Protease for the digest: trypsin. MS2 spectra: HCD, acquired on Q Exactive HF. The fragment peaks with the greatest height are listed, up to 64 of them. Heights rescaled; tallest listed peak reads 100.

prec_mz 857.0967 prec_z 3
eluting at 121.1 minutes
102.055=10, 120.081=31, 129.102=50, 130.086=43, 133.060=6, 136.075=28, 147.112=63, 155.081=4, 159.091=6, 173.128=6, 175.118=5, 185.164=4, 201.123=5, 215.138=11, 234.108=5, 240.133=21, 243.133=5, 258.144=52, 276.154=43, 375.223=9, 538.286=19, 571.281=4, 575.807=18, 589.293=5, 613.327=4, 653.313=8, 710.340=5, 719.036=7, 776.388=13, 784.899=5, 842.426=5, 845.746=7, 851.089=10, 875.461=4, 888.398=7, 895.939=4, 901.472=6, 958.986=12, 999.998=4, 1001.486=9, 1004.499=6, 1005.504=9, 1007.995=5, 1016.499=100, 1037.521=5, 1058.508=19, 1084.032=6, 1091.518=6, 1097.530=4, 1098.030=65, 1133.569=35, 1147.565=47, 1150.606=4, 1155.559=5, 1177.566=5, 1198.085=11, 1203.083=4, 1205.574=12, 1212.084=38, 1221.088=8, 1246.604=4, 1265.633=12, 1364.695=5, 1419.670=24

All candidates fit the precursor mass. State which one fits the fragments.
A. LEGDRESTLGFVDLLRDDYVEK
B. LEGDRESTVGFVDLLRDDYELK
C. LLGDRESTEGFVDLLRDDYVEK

A. In terms of matched b and y ions, the counts are 26 for A, 7 for B and 23 for C.

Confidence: 99%
Peaks accounted for: 102.055 = immonium E | 120.081 = immonium F | 129.102 = y1-H2O | 130.086 = y1-NH3 | 136.075 = immonium Y | 147.112 = y1 | 215.138 = a2 | 243.133 = b2 | 258.144 = y2-H2O | 276.154 = y2 | 375.223 = y3 | 538.286 = y4 | 571.281 = b5 | 575.807 = y9^2 | 653.313 = y5 | 710.340 = b13^2 | 776.388 = y13-NH3^2 | 784.899 = y13^2 | 851.089 = parent-H2O^3 | 888.398 = b8 | 901.472 = b16^2 | 958.986 = b17^2 | 999.998 = y17^2 | 1001.486 = b9 | 1007.995 = b18-NH3^2 | 1016.499 = b18^2 | 1037.521 = y8 | 1058.508 = b10 | 1098.030 = b19^2 | 1147.565 = b20^2 | 1150.606 = y9 | 1155.559 = y20-NH3^2 | 1203.083 = b21-H2O^2 | 1205.574 = b11 | 1212.084 = b21^2 | 1265.633 = y10 | 1364.695 = y11 | 1419.670 = b13